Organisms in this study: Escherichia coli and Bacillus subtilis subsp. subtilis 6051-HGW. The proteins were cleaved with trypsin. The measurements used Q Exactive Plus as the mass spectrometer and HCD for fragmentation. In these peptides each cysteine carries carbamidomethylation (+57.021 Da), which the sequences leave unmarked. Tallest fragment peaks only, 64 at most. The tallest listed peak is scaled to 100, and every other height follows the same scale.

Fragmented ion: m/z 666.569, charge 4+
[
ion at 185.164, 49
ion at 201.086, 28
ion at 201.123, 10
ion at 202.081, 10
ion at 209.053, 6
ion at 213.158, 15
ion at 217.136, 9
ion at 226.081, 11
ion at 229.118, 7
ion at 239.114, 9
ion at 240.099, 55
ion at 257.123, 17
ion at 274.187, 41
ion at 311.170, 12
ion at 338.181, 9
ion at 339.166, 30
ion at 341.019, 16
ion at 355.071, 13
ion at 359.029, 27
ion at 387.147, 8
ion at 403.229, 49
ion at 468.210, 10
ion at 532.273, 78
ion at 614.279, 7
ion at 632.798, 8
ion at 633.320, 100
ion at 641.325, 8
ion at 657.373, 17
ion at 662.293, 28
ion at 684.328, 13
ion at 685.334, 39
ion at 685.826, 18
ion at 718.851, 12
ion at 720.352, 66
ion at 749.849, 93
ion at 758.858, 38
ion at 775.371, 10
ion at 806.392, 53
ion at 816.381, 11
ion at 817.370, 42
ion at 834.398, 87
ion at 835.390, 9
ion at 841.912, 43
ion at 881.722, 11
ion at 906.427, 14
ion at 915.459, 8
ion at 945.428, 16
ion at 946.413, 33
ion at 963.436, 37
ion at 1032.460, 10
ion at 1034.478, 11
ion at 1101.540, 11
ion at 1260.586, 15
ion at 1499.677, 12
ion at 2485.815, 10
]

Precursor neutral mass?
The value is 2662.247 Da, the product of (m/z − 1.00728) and 4.

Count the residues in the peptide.
It contains 22 residues.

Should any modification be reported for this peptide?
No.

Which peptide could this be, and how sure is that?
  QQVEEQINRFDELAENSTEEVR, probability 0.99

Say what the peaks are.
201.086 = int AE | 201.123 = int VE-CO | 202.081 = int NS | 229.118 = int VE | 239.114 = b2-H2O+ | 240.099 = b2-NH3+ | 257.123 = b2+ | 274.187 = y2+ | 338.181 = b3-H2O+ | 339.166 = b3-NH3+ | 403.229 = y3+ | 468.210 = b4-NH3+ | 532.273 = y4+ | 614.279 = b5+ | 633.320 = y5+ | 685.334 = b11-H2O++ | 685.826 = b11-NH3++ | 720.352 = y6+ | 749.849 = b12-H2O++ | 758.858 = b12++ | 806.392 = b13-H2O++ | 816.381 = y7-H2O+ | 817.370 = y7-NH3+ | 834.398 = y7+ | 841.912 = b14-H2O++ | 906.427 = b15-H2O++ | 945.428 = y8-H2O+ | 946.413 = y8-NH3+ | 963.436 = y8+ | 1034.478 = y9+ | 1499.677 = b12-NH3+

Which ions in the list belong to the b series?
b2, b5 and b12.

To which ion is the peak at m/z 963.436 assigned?
The peak at m/z 963.436 is assigned to y8+, which represents the last 8 residues (ENSTEEVR), charge 1+.